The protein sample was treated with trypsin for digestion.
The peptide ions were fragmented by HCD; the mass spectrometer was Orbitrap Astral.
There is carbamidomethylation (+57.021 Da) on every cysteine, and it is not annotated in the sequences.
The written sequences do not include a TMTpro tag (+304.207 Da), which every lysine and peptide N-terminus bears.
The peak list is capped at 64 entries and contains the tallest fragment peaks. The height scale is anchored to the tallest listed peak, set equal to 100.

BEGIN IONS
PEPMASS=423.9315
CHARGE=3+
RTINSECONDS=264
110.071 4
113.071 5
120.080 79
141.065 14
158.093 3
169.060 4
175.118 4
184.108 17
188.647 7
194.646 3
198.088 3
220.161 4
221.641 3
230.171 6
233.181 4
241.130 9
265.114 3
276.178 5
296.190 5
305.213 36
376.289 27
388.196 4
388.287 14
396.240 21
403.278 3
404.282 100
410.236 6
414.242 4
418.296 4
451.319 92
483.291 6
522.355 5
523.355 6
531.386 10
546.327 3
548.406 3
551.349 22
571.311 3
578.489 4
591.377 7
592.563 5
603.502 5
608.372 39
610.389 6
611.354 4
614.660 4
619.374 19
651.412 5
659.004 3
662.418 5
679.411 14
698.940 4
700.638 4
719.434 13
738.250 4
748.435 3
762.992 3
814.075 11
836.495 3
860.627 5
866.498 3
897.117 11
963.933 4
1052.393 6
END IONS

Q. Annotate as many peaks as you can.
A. b1 404.282 | y1 451.319 | immonium F 120.080 | b3 608.372 | tag ion 305.213 | a1 376.289 | b2 551.349 | b4 679.411 | AS[Dehydrated] internal 141.065 | y5 719.434 | y3 591.377 | a2 523.355 | y3^2+ 296.190 | a4 651.412 | AS[Dehydrated]-28 internal 113.071 | y4 662.418 | y2 522.355 | GAS[Dehydrated] internal 198.088 | y6 866.498 | b5 748.435

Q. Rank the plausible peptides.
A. VFGAS[Dehydrated]AK
ID confidence: high

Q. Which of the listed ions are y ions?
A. y1, y2, y3, y4, y5 and y6.

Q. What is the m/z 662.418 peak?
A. At m/z 662.418: y4, corresponding to the last 4 residues (ASAK), charge 1+.